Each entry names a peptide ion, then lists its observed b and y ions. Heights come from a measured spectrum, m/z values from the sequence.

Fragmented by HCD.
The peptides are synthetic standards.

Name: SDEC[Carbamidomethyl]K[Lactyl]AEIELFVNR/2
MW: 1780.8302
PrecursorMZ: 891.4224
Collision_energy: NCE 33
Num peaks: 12
175.119 16 y1
203.066 14 b2
289.162 19 y2
332.109 20 b3
388.230 23 y3
535.299 30 y4
648.383 29 y5
777.425 42 y6
890.509 47 y7
1019.552 61 y8
1090.589 100 y9
1290.705 34 y10

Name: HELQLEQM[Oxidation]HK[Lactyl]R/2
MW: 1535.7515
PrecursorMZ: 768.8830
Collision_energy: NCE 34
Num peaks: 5
175.119 27 y1
267.109 100 b2
380.193 30 b3
1029.515 32 y7
1270.657 29 y9

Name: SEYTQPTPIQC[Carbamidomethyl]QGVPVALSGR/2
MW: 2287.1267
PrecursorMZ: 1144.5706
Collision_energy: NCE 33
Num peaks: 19
175.119 9 y1
217.082 24 b2
232.140 6 y2
319.172 17 y3
380.145 17 b3
432.257 12 y4
481.193 11 b4
503.294 21 y5
699.415 100 y7
741.398 16 y14++
798.483 7 y8
840.448 8 y16++
855.505 15 y9
983.563 13 y10
1143.594 29 y11
1271.652 28 y12
1481.789 62 y14
1582.837 7 y15
1679.890 70 y16

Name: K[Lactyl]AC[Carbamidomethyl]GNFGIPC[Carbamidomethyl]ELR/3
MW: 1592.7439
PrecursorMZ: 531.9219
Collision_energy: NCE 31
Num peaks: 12
175.119 100 y1
272.160 24 b2
288.203 26 y2
337.668 2 y5++
404.176 13 b7++
417.246 6 y3
422.721 7 y7++
489.213 16 b4
577.276 3 y4
750.324 2 b6
844.435 6 y7
920.429 5 b8

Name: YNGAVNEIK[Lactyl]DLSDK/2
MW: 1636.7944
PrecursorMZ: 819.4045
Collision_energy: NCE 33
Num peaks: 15
147.113 43 y1
262.140 22 y2
278.114 57 b2
335.135 84 b3
349.172 40 y3
406.172 32 b4
462.256 22 y4
577.283 53 y5
777.399 75 y6
890.483 68 y7
1019.526 42 y8
1133.568 100 y9
1232.637 57 y10
1303.674 14 y11
1360.695 51 y12

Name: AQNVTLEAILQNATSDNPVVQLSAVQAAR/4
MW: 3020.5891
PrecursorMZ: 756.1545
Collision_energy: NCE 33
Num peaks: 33
175.119 11 y1
200.103 35 b2
246.156 7 y2
314.146 32 b3
317.193 11 y3
413.214 22 b4
445.252 21 y4
472.270 2 y9++
514.262 10 b5
521.804 1 y10++
544.320 29 y5
615.357 32 y6
619.864 4 y12++
627.346 10 b6
702.389 100 y7
756.389 22 b7
815.473 50 y8
827.426 30 b8
828.439 13 y16++
940.510 22 b9
943.532 72 y9
1042.600 70 y10
1053.594 5 b10
1141.669 5 y11
1181.652 2 b11
1238.722 21 y12
1352.765 3 y13
1366.733 1 b13
1467.780 3 b14
1467.791 3 y14
1554.812 2 b15
1554.823 2 y15
1655.871 1 y16

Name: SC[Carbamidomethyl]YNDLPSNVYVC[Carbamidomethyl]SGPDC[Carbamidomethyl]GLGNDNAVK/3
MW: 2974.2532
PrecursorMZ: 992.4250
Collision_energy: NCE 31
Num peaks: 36
147.113 78 y1
246.181 31 y2
248.070 55 b2
317.218 6 y3
411.133 9 b3
431.261 23 y4
524.248 1 y10++
525.176 9 b4
546.288 26 y5
630.288 54 y12++
640.203 33 b5
658.799 14 y13++
660.331 48 y6
702.315 6 y14++
717.353 100 y7
753.287 44 b6
782.330 19 y15++
830.437 17 y8
831.864 5 y16++
850.340 3 b7
887.458 55 y9
937.372 11 b8
1047.489 29 y10
1051.415 29 b9
1063.468 2 y20++
1111.994 10 y21++
1150.483 26 b10
1162.516 2 y11
1259.568 43 y12
1313.547 3 b11
1316.590 40 y13
1403.622 78 y14
1412.615 7 b12
1563.653 30 y15
1662.721 1 y16
1825.784 6 y17